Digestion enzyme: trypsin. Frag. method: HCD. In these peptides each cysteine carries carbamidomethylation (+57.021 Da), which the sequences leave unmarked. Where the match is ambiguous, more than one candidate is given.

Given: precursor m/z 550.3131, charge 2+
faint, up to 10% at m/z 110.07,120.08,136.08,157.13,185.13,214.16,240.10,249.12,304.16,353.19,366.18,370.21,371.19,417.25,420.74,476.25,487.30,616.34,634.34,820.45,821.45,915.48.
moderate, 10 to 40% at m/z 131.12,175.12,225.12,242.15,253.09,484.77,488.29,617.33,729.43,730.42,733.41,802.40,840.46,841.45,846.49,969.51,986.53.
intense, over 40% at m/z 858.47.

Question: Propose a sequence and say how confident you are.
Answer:
1. IQQLEALQ[Deamidated]R [0.99]

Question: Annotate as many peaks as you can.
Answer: 175.12 y_1, 304.16 y_2, 417.25 y_3, 488.29 y_4, 617.33 y_5, 730.42 y_6, 858.47 y_7, 986.53 y_8, 242.15 b_2, 370.21 b_3, 840.46 y_7-18, 841.45 y_7-17, 420.74 y_7-18^2+, 969.51 y_8-17, 484.77 y_8-18^2+, 225.12 b_2-17, 353.19 b_3-17, 214.16 a_2, 157.13 int. AL-28, 185.13 int. AL, 371.19 int. QLE

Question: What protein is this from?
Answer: Aldehyde dehydrogenase, dimeric NADP-preferring (ALDH3A1, P30838), residues 27 to 35.